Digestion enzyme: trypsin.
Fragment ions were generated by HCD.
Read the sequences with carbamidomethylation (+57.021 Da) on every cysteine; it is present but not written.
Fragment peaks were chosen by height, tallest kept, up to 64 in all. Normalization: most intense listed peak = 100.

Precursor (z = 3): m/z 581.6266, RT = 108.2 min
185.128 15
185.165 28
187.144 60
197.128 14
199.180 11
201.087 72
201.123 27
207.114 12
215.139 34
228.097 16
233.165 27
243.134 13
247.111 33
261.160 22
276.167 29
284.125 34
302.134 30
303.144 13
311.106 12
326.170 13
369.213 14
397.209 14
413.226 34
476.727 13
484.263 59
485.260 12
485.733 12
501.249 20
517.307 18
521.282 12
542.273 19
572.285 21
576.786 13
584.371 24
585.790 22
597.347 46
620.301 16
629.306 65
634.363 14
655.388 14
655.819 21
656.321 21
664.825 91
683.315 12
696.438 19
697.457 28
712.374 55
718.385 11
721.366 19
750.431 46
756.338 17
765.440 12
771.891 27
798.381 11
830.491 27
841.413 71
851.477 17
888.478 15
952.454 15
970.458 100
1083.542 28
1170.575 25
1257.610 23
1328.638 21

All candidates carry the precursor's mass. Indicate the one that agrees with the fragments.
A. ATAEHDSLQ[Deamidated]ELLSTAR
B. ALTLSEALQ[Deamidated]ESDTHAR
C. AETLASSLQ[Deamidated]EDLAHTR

It is C, AETLASSLQ[Deamidated]EDLAHTR. Match counts for b and y ions: 0 for A, 2 for B and 21 for C.

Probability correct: 99%
Identified fragments: 185.128 LA internal; 187.144 TL-CO internal; 197.128 TL-H2O internal; 201.087 b(2); 201.123 SL internal; 207.114 y(3)++; 215.139 TL internal; 243.134 LQ[Deamidated] internal; 276.167 y(2); 284.125 b(3)-H2O; 302.134 b(3); 397.209 b(4)-H2O; 413.226 y(3); 476.727 y(8)-H2O++; 484.263 y(4); 485.733 y(8)++; 542.273 y(9)++; 576.786 y(10)-H2O++; 585.790 y(10)++; 597.347 y(5); 620.301 y(11)-H2O++; 629.306 y(11)++; 655.819 y(12)-H2O++; 656.321 y(12)-H2O++ isotope; 664.825 y(12)++; 712.374 y(6); 721.366 y(13)++; 771.891 y(14)++; 841.413 y(7); 952.454 y(8)-H2O; 970.458 y(8); 1083.542 y(9); 1170.575 y(10); 1257.610 y(11); 1328.638 y(12)